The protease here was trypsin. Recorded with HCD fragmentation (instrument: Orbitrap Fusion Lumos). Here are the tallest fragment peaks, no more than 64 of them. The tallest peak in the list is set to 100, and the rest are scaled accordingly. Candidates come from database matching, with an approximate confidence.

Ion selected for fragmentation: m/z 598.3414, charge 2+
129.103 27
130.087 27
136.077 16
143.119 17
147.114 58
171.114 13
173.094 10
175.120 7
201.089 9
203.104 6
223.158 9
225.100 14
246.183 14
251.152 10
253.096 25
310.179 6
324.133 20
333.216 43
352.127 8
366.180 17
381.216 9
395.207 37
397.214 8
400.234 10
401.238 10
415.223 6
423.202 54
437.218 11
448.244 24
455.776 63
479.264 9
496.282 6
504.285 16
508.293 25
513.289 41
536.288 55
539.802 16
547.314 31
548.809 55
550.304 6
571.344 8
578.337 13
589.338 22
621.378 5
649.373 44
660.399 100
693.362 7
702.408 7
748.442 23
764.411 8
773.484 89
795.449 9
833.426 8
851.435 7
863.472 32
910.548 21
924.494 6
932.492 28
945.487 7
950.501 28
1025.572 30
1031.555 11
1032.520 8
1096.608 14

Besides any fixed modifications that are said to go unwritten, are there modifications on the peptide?
None.

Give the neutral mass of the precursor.
Subtract 1.00728 from the m/z and multiply the result by 2: 1194.668 Da.

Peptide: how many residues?
The peptide has 11 residues.

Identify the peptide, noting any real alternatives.
1) VADHILVDSVK 99%

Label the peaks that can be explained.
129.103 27 y1-H2O
130.087 27 y1-NH3
136.077 16 none
143.119 17 a2
147.114 58 y1
171.114 13 b2
173.094 10 none
175.120 7 none
201.089 9 none
203.104 6 none
223.158 9 int(HI-CO)
225.100 14 int(DH-CO)
246.183 14 y2
251.152 10 int(HI)
253.096 25 int(DH)
310.179 6 none
324.133 20 int(ADH)
333.216 43 y3
352.127 8 none
366.180 17 int(DHI)
381.216 9 none
395.207 37 a4
397.214 8 none
400.234 10 none
401.238 10 none
415.223 6 int(LVDS)
423.202 54 b4
437.218 11 int(ADHI)
448.244 24 y4
455.776 63 y8++
479.264 9 int(DHIL)
496.282 6 none
504.285 16 y9-H2O++
508.293 25 a5
513.289 41 y9++
536.288 55 b5
539.802 16 y10-H2O++
547.314 31 y5
548.809 55 y10++
550.304 6 none
571.344 8 none
578.337 13 none
589.338 22 precursor-H2O++
621.378 5 a6
649.373 44 b6
660.399 100 y6
693.362 7 none
702.408 7 none
748.442 23 b7
764.411 8 none
773.484 89 y7
795.449 9 none
833.426 8 none
851.435 7 none
863.472 32 b8
910.548 21 y8
924.494 6 none
932.492 28 b9-H2O
945.487 7 none
950.501 28 b9
1025.572 30 y9
1031.555 11 b10-H2O
1032.520 8 none
1096.608 14 y10

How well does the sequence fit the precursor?
Since the calculated m/z is 598.3377, the error works out to +6.2 ppm.